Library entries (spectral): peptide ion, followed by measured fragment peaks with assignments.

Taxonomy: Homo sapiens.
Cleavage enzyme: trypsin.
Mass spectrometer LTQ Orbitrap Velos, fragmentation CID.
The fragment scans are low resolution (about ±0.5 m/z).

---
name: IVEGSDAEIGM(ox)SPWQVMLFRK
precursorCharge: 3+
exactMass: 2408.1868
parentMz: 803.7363
peak_mz: [442.28,546.80,571.32,603.22,646.68,647.55,665.43,684.31,688.20,702.39,712.02,716.75,720.17,733.31,737.35,739.80,741.65,748.64,749.46,760.59,763.61,766.29,773.39,836.81,860.35,861.08,869.66,870.49,873.36,898.20,899.13,900.44,905.28,906.30,914.55,915.65,921.93,954.92,962.75,963.60,971.59,979.62,980.73,988.56,989.32,1003.00,1006.34,1007.13,1025.96,1034.80,1035.73,1067.33,1081.39,1090.32,1091.06,1091.67,1092.64,1099.34,1100.11,1101.23,1118.69,1148.94,1149.75,1204.73,1294.75]
I: [1,1,1,2,3,1,1,1,1,2,1,1,2,3,1,1,1,18,3,1,2,3,3,6,7,2,9,2,1,3,1,1,10,1,4,2,9,3,10,2,1,2,2,8,1,2,8,1,2,34,8,3,2,18,3,1,1,100,24,1,1,9,2,1,1]
assignment: [null,null,null,null,"y10^2",null,null,null,null,null,null,null,null,"y19^3",null,null,null,"y12^2",null,null,null,"y20^3","a8",null,"y14-H2O^2",null,"y14^2",null,null,null,null,null,"y15^2",null,"b9","b9 13C",null,null,"y16^2",null,null,null,null,null,null,null,"y17^2",null,null,"y18^2",null,null,null,null,null,null,null,"y19^2",null,null,null,"y20^2",null,null,null]
Reliability: high, 98%

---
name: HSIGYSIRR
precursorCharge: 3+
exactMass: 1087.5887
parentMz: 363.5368
peak_mz: [110.03,111.13,136.00,151.99,173.20,175.06,179.07,183.23,207.12,225.08,233.90,235.08,248.46,251.27,252.09,257.44,271.13,275.25,276.27,278.30,279.27,290.27,291.83,293.01,295.12,302.26,308.07,313.97,315.08,319.26,320.26,324.41,328.12,330.41,331.35,332.58,335.40,336.27,337.91,339.53,376.25,377.05,388.68,391.13,395.31,424.27,427.44,432.94,440.52,444.28,445.93,448.70,449.61,452.01,457.92,458.85,461.61,466.40,467.50,470.55,472.49,476.46,477.34,480.17,481.44,482.28,496.47,514.49,515.40,531.48,540.35,558.43,627.40,709.61,734.55,777.50,787.55]
I: [17,2,4,1,3,7,2,1,1,4,1,1,1,1,3,2,1,2,1,1,1,1,2,1,1,1,2,4,1,1,1,1,2,2,2,3,5,3,1,2,10,5,2,1,4,1,3,39,1,1,1,4,2,1,9,1,1,8,6,1,6,100,4,1,72,5,1,6,1,1,2,2,1,1,2,1,2]
assignment: ["immonium H",null,"immonium Y",null,null,"y1",null,null,null,"b2",null,null,null,null,null,null,null,null,null,null,null,null,null,null,null,null,null,null,null,null,null,null,null,null,"y2",null,null,null,null,null,"y6^2",null,null,null,"b4",null,null,"y7^2",null,null,null,null,null,null,"b8^2",null,null,null,null,null,null,"y8^2",null,null,null,null,null,null,null,null,null,null,null,null,null,null,null]
Reliability: high, 99%